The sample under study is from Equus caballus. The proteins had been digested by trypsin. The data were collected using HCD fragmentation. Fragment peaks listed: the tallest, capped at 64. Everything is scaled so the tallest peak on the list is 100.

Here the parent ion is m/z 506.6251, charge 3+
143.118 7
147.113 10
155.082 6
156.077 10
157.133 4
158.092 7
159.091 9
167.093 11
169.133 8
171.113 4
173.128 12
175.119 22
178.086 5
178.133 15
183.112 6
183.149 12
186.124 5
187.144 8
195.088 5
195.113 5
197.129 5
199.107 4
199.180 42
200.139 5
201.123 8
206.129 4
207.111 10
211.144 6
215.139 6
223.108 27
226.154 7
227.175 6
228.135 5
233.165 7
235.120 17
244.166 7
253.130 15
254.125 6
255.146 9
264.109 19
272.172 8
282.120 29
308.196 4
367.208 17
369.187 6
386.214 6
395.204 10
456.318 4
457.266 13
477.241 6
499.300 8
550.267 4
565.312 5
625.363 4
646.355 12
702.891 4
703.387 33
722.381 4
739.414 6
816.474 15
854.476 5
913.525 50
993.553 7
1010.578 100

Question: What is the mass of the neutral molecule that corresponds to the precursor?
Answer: 1516.853 Da, which is the difference m/z − 1.00728 multiplied by 3.

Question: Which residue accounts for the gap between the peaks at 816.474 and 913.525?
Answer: The peaks are 97.051 apart, matching proline (P) with residue mass 97.053.

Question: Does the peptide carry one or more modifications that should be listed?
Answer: None to report.

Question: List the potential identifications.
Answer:
  ILSGHPPLGFLNPR 99%

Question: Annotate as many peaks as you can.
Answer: 143.118 is internal-LG-CO, 158.092 is y1-NH3, 167.093 is internal-GH-CO, 171.113 is internal-LG, 173.128 is internal-LS-CO, 175.119 is y1, 183.112 is internal-LS-H2O, 183.149 is internal-PL-CO, 195.088 is internal-GH, 195.113 is internal-PP, 199.180 is a2, 200.139 is internal-LN-CO, 201.123 is internal-LS, 211.144 is internal-PL, 227.175 is b2, 228.135 is internal-LN, 235.120 is internal-HP, 255.146 is y2-NH3, 264.109 is internal-SGH-H2O, 272.172 is y2, 282.120 is internal-SGH, 308.196 is internal-PPL, 369.187 is y3-NH3, 386.214 is y3, 395.204 is internal-LSGH, 457.266 is y8 2+, 499.300 is y4, 702.891 is y13 2+, 703.387 is y6, 816.474 is y7, 913.525 is y8, 993.553 is y9-NH3, 1010.578 is y9

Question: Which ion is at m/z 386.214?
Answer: m/z 386.214 is labelled y3, which refers to the last 3 residues (NPR), charge 1+.